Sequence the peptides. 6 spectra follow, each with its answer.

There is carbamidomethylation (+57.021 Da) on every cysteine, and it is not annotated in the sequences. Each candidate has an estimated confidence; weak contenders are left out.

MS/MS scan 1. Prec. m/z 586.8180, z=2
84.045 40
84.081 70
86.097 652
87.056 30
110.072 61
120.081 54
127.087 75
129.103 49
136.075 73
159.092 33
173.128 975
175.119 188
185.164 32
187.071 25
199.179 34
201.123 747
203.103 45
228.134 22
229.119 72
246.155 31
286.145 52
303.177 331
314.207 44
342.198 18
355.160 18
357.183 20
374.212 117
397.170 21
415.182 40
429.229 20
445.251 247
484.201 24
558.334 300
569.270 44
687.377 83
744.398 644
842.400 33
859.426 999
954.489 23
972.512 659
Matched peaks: 175.119 -> y1 +R, 303.177 -> y2 +Q, 374.212 -> y3 +A, 445.251 -> y4 +A, 558.334 -> y5 +L, 687.377 -> y6 +E, 744.398 -> y7 +G, 859.426 -> y8 +D, 972.512 -> y9 +L, 201.123 -> b2 +SL, 314.207 -> b3 +L, 429.229 -> b4 +D, 357.183 -> y3-NH3, 842.400 -> y8-NH3, 173.128 -> a2, 187.071 -> internal GE, 229.119 -> internal LD, 415.182 -> internal LDGE, 84.045 -> immonium E-H2O, 86.097 -> immonium L/I
Rank 1: SLLDGELAAQR
How sure: 0.99

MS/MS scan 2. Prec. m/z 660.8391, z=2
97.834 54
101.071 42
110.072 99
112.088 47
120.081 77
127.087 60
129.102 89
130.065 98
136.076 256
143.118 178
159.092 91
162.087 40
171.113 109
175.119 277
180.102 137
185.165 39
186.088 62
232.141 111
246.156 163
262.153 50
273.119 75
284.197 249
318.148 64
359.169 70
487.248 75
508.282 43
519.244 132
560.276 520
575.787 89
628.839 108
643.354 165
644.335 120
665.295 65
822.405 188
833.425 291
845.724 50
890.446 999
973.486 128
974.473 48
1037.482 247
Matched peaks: 175.119 -> y1 +R, 232.141 -> y2 +G, 833.425 -> y7, 890.446 -> y8 +G, 1037.482 -> y9 +M(+15.99), 519.244 -> y9++, 575.787 -> y10++ +I, 171.113 -> b2 +GI, 284.197 -> b3 +I, 973.486 -> y9-CH4SO, 487.248 -> y9-CH4SO++, 143.118 -> a2, 628.839 -> p-CH4SO++, 318.148 -> internal IM(+15.99)G, 112.088 -> immonium R-NH3, 136.076 -> immonium Y
Rank 1: GIIM(+15.99)GPNNYLGR
How sure: 0.99

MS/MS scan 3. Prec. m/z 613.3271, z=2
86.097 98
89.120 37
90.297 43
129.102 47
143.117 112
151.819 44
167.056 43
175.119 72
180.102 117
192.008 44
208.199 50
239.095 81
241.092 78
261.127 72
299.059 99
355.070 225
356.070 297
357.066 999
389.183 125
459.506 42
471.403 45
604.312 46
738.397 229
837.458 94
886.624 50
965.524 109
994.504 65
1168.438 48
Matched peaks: 175.119 -> y1 +R, 738.397 -> y7, 837.458 -> y8 +V, 965.524 -> y9 +Q, 261.127 -> b2 +LM(+15.99), 389.183 -> b3 +Q, 604.312 -> p-H2O++, 86.097 -> immonium L/I
Rank 1: LM(+15.99)QVGAANLHR
How sure: 0.90

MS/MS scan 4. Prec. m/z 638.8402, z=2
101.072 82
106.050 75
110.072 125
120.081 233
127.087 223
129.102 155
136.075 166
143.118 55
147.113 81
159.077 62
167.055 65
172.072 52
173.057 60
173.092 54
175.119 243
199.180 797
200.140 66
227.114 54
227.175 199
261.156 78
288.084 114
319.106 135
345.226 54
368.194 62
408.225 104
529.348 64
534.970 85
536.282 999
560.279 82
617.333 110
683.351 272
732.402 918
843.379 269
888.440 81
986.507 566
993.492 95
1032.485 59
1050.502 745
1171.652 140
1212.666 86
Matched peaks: 147.113 -> y1 +K, 261.156 -> y3 +GG, 408.225 -> y4 +F, 536.282 -> y6 +GA, 732.402 -> y8 +PV, 993.492 -> y11 +GGM(+15.99), 1050.502 -> y12 +G, 227.175 -> b2 +II, 129.102 -> y1-H2O, 986.507 -> y12-CH4SO, 199.180 -> a2, 172.072 -> internal GGG, 319.106 -> internal GGGM(+15.99), 120.081 -> immonium F
Rank 1: IIGGGM(+15.99)PVGAFGGK
How sure: 0.99

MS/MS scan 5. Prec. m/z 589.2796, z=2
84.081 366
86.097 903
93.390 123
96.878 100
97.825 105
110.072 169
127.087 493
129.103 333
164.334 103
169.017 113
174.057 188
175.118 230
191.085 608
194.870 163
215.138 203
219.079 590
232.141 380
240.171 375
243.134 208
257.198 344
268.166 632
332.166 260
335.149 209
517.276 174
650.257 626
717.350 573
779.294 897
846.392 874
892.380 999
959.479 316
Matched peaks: 175.118 -> y1 +R, 232.141 -> y2 +G, 517.276 -> y5 +AVD, 717.350 -> y7 +EA, 846.392 -> y8 +E, 959.479 -> y9 +L, 219.079 -> b2 +M(+15.99)A, 332.166 -> b3 +L, 268.166 -> b3-CH4SO, 191.085 -> a2, 215.138 -> internal LE-CO, 243.134 -> internal LE, 86.097 -> immonium L/I
Rank 1: M(+15.99)ALEEAAVDGR
How sure: 0.99

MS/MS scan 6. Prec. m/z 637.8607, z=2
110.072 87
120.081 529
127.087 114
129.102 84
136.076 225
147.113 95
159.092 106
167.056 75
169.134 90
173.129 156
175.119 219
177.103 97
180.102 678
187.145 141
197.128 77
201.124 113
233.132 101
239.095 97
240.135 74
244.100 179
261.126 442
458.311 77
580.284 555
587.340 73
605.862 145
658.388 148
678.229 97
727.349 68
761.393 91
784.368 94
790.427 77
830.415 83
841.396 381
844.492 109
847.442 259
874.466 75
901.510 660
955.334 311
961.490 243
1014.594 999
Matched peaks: 175.119 -> y1 +R, 458.311 -> y4 +GLI, 658.388 -> y6 +AE, 844.492 -> y8 +SV, 901.510 -> y9 +G, 1014.594 -> y10 +L, 261.126 -> b2 +LM(+15.99), 197.128 -> b2-CH4SO, 233.132 -> a2, 605.862 -> p-CH4SO++
Rank 1: LM(+15.99)LGSVAEGLIR
How sure: 0.99

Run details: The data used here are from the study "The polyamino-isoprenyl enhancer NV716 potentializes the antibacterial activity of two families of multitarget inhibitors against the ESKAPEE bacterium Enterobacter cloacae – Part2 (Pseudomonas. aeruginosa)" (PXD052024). The biological material was derived from Pseudomonas aeruginosa BWHPSA046. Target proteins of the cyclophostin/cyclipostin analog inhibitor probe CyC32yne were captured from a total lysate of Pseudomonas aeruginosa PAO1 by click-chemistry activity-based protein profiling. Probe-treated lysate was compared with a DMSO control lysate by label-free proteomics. Digestion of the proteins employed trypsin. The mass spectrometer was Q Exactive Plus. The peak lists were processed by MaxQuant, which moves fragments of known charge to their 1+ m/z.